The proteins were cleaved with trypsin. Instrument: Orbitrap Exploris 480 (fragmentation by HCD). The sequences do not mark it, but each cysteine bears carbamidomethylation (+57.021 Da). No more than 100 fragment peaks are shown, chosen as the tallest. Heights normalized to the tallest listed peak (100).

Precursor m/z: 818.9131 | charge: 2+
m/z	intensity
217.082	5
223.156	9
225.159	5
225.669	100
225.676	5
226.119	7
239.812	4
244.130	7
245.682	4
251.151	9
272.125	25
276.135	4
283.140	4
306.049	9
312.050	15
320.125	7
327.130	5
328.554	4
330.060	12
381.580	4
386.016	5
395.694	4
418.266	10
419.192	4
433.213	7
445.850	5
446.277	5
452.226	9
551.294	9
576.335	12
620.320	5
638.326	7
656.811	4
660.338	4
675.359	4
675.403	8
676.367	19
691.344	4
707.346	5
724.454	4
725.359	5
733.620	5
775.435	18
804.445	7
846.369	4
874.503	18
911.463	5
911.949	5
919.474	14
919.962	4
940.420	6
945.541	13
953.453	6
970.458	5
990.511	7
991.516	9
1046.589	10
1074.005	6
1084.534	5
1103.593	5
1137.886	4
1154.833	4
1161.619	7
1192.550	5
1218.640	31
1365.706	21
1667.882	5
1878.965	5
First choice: DGVFGDTAVVTEWLK (0.99)
Mods: none
Elemental formula: C75H113N17O24
Monoisotopic mass: 1635.8144 Da
Intensity explained: 30%
Precursor neutral mass: 1635.812 Da
Peptide ends: one end was not made by the enzyme
Residues whose order the peaks leave open: D1-V3, T11-E12, W13-K15
Assignments: 446.277 [y3+] | 676.367 [y5+] | 775.435 [y6+] | 874.503 [y7+] | 945.541 [y8+] | 1046.589 [y9+] | 1161.619 [y10+] | 1218.640 [y11+] | 1365.706 [y12+] | 272.125 [b3+] | 419.192 [b4+] | 244.130 [a3+] | 320.125 [int. FGD]